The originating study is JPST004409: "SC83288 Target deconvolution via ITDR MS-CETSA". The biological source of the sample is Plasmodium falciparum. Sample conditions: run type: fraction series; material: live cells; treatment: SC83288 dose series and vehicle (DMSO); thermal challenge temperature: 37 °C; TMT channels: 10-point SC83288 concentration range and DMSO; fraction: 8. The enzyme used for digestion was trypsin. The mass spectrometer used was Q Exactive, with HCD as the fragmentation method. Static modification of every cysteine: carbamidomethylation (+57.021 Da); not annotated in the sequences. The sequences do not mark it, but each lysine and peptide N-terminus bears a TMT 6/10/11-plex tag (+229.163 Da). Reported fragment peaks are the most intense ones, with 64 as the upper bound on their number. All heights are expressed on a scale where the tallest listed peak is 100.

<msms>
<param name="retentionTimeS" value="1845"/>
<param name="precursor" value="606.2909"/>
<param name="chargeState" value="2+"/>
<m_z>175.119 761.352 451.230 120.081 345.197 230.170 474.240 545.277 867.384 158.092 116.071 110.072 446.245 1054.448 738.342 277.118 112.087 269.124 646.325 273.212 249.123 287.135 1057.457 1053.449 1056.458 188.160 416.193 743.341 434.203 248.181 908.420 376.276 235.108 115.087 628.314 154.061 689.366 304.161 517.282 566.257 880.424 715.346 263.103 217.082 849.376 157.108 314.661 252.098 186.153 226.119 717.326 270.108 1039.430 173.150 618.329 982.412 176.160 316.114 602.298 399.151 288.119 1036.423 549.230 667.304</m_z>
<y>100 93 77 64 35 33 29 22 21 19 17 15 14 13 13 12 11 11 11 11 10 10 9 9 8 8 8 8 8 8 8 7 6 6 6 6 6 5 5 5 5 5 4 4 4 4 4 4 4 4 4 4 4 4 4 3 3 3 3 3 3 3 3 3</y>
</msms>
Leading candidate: DEATDFER, probability 0.99
Formula: C48[13C]4H79N12[15N]O20
Precursor error: +0.3 ppm
Source protein: 60S ribosomal protein L14, putative (PF3D7_1431700, Q8ILE8)
Protein's organism: Plasmodium falciparum
Neutral mass: 1210.567 Da
Stretches of unproven order: none
Fragment ions: 175.119 [y1+], 304.161 [y2+], 451.230 [y3+], 566.257 [y4+], 667.304 [y5+], 738.342 [y6+], 867.384 [y7+], 345.197 [b1+], 474.240 [b2+], 545.277 [b3+], 646.325 [b4+], 761.352 [b5+], 908.420 [b6+], 157.108 [y1-H2O+], 158.092 [y1-NH3+], 287.135 [y2-NH3+], 549.230 [y4-NH3+], 849.376 [y7-H2O+], 628.314 [b4-H2O+], 743.341 [b5-H2O+], 446.245 [a2+], 517.282 [a3+], 618.329 [a4+], 880.424 [a6+], 217.082 [int(TD)], 235.108 [int(DF-CO)], 249.123 [int(FE-CO)], 263.103 [int(DF)], 270.108 [int(ATD-H2O)], 277.118 [int(FE)], 288.119 [int(ATD)], 112.087 [Imm-R-NH3], 120.081 [Imm-F], 230.170 [whole tag]